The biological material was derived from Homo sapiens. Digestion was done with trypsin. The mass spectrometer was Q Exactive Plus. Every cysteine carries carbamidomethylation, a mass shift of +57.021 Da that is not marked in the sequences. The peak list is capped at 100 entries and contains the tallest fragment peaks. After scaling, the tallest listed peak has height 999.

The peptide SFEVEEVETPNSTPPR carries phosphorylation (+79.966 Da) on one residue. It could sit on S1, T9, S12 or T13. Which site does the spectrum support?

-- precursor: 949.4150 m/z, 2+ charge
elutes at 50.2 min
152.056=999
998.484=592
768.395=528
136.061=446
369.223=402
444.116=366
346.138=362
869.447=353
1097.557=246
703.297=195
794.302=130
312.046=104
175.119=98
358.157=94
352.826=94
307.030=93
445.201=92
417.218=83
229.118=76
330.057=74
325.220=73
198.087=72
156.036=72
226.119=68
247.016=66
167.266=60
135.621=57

A modification at S1 accounts for b3 at 444.116, y8 at 869.447 and y9 at 998.484, whereas one at T9 does not. There is a fit between b3 at 444.116, y7 at 768.395 and y9 at 998.484 and S1, and none between b3 at 444.116, y7 at 768.395 and y9 at 998.484 and S12. Putting the modification on S1 matches b3 at 444.116, y7 at 768.395 and y9 at 998.484; putting it on T13 does not. The modification sits at S1, so the peptide is S(+79.97)FEVEEVETPNSTPPR.

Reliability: 99%
Explained peaks: y1 = 175.119, int EV = 229.118, b3-H3PO4 = 346.138, y3 = 369.223, b3 = 444.116, b6-H3PO4 = 703.297, y7 = 768.395, y8 = 869.447, y9 = 998.484, y10 = 1097.557